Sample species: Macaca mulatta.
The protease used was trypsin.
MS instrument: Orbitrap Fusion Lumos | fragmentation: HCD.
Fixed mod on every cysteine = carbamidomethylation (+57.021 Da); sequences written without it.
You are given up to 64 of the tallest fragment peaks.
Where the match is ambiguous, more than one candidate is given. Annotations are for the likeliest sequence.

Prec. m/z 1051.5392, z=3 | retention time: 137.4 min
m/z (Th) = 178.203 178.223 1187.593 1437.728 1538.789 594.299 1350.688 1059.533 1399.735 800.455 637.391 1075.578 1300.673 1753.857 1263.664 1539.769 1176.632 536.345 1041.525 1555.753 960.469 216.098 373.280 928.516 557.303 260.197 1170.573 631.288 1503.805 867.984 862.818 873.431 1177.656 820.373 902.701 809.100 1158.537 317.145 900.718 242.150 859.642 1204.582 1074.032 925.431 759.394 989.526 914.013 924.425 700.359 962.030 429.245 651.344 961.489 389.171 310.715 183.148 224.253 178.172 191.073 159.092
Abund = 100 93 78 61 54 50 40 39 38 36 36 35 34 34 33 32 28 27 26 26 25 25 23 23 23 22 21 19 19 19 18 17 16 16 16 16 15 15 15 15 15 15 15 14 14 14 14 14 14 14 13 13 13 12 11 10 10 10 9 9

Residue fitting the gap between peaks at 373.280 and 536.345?
The difference is 163.065, which corresponds to tyrosine (Y), residue mass 163.063.

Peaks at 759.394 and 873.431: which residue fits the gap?
Measured gap 114.037 versus residue mass 114.043: a match to asparagine (N).

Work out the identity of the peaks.
260.20 [y2] | 373.28 [y3] | 536.35 [y4] | 637.39 [y5] | 800.46 [y6] | 928.52 [y7] | 1075.58 [y8] | 1176.63 [y9] | 1263.66 [y10] | 1350.69 [y11] | 1437.73 [y12] | 1538.79 [y13] | 1753.86 [y15] | 389.17 [b4] | 631.29 [b6] | 759.39 [b7] | 873.43 [b8] | 960.47 [b9] | 1059.53 [b10] | 1187.59 [b11] | 594.30 [b11^2+] | 1300.67 [b12] | 1399.74 [b13] | 1041.53 [b10-H2O] | 1170.57 [b11-NH3] | 216.10 [int SQ] | 242.15 [int QI] | 317.15 [int SQT] | 429.25 [int KNSV]

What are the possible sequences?
SSVDELKNSVQIVSQTSSSTFQYTYLLK (near certain, 99%)